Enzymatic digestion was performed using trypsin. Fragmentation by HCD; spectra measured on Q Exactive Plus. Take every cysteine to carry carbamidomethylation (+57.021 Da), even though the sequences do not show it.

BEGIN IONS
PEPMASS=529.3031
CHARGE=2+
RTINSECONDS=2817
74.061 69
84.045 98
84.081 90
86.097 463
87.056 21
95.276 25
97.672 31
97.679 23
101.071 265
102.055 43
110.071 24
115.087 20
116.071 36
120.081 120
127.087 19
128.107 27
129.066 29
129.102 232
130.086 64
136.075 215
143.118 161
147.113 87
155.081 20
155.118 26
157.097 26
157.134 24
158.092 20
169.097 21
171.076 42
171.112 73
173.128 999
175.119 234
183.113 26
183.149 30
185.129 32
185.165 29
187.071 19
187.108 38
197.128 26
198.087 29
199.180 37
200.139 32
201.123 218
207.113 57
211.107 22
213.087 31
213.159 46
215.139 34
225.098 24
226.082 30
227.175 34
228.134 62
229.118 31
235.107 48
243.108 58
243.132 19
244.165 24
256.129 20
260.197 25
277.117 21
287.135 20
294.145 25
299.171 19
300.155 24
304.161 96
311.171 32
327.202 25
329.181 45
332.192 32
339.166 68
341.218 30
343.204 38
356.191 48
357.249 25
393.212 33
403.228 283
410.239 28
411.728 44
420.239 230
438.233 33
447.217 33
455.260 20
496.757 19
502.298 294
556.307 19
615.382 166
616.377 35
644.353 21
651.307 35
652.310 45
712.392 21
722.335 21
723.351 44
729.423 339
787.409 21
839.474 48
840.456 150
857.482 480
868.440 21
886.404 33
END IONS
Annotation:
175.119 → y1 +R
304.161 → y2 +E
403.228 → y3 +V
502.298 → y4 +V
615.382 → y5 +L
729.423 → y6 +N
857.482 → y7 +Q
201.123 → b2 +TV
329.181 → b3 +Q
556.307 → b5 +NL
158.092 → y1-NH3
287.135 → y2-NH3
712.392 → y6-NH3
839.474 → y7-H2O
840.456 → y7-NH3
420.239 → y7-H2O++
183.113 → b2-H2O
311.171 → b3-H2O
74.061 → a1
173.128 → a2
185.165 → int(LV-CO)
200.139 → int(VQ-CO)
211.107 → int(VE-H2O)
213.159 → int(LV)
228.134 → int(VQ)
229.118 → int(VE)
243.108 → int(QN)
327.202 → int(NLV)
356.191 → int(QNL)
455.260 → int(VQNL)
84.045 → imm(E-H2O)
86.097 → imm(L/I)
87.056 → imm(N)
101.071 → imm(Q)
102.055 → imm(E)
Sequence: TVQNLVVER (firm, 99%)
PTMs: none; Elemental formula: C45H80N14O15; Monoisotopic mass: 1056.5928 Da; Bond coverage: 7 of 8; Order not fixed by the main ion series: T1-V2